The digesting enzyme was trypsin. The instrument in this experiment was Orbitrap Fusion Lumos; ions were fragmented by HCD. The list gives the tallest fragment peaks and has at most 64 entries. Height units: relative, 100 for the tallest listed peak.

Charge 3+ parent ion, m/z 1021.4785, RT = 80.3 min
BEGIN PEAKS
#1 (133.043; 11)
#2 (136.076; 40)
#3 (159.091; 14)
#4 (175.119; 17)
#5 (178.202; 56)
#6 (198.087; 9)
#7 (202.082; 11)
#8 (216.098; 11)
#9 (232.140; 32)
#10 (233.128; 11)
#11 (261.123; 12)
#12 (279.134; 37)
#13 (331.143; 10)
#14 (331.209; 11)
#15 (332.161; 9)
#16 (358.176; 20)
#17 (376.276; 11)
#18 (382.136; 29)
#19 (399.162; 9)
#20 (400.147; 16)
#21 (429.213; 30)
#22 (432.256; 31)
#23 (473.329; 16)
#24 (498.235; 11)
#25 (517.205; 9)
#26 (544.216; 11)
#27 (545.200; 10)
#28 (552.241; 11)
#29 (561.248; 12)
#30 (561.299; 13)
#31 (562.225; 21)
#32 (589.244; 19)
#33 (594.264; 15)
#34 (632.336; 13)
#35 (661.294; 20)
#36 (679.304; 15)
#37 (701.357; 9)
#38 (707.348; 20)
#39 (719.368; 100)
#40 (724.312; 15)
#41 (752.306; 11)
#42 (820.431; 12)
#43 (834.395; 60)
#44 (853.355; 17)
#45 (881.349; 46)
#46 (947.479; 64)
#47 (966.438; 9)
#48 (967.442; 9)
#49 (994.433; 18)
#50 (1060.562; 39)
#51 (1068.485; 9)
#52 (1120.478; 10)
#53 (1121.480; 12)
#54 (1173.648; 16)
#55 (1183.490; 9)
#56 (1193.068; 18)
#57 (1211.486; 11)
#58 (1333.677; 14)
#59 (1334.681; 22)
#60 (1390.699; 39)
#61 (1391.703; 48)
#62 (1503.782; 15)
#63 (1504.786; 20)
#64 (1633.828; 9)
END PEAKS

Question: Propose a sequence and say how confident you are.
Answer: QSNSYVPPYAC[Carbamidomethyl]YELGC[Carbamidomethyl]LLLDSAETVGR (prob. 99%)

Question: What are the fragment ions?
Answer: y1 175.12, y2 232.14, y3 331.21, y4 432.26, y5 561.30, y6 632.34, y7 719.37, y8 834.40, y9 947.48, y10 1060.56, y11 1173.65, y12 1333.68, y13 1390.70, y14 1503.78, b2 216.10, b6 679.30, y7-H2O 701.36, b2-H2O 198.09, b4-H2O 399.16, b4-NH3 400.15, b5-H2O 562.23, b6-H2O 661.29, int SN 202.08, int PY-CO 233.13, int PY 261.12, int LGC[Carbamidomethyl] 331.14, int PYA 332.16, int PPY 358.18, int PPYA 429.21, int PPYAC[Carbamidomethyl] 589.24, int PPYAC[Carbamidomethyl]Y 752.31, imm C(cam) 133.04, imm Y 136.08, y12 13C 1334.68, y13 13C 1391.70, y14 13C 1504.79